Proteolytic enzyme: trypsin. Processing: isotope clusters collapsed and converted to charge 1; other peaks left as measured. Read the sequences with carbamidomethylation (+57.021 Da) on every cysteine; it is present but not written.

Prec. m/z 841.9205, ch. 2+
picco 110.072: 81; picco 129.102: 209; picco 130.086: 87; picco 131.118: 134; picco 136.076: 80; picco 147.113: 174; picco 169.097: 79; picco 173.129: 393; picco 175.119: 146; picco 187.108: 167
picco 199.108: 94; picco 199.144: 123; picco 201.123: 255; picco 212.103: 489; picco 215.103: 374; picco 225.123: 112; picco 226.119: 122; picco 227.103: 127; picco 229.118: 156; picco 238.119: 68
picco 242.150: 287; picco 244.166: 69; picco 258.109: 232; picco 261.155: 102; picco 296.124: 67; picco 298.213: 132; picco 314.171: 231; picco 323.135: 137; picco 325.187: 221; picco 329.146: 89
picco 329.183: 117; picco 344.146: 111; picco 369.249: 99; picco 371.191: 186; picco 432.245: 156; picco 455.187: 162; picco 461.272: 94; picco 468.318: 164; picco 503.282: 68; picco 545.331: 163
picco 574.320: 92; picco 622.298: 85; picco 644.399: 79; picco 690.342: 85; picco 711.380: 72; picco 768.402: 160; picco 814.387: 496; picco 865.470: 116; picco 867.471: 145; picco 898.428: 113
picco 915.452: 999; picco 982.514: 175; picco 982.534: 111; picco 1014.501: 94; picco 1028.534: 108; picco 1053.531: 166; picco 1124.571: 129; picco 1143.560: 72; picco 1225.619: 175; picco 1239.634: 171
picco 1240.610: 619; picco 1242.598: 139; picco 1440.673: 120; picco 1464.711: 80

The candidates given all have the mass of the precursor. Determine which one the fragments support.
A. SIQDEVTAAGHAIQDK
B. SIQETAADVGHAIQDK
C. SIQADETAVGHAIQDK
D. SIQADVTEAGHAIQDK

Option B. Looking at matched b and y ions, we get 9 for A, 11 for B, 9 for C and 8 for D.

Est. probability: 99%
Fragment assignments:
- 147.113: y1 +K
- 503.282: y4 +IQD
- 574.320: y5 +A
- 711.380: y6 +H
- 768.402: y7 +G
- 867.471: y8 +V
- 1053.531: y10 +AD
- 1124.571: y11 +A
- 1225.619: y12 +T
- 201.123: b2 +SI
- 329.183: b3 +Q
- 129.102: y1-18
- 130.086: y1-17
- 1464.711: y14-18
- 173.129: a2
- 258.109: int AAD
- 371.191: int IQE
- 110.072: Imm-H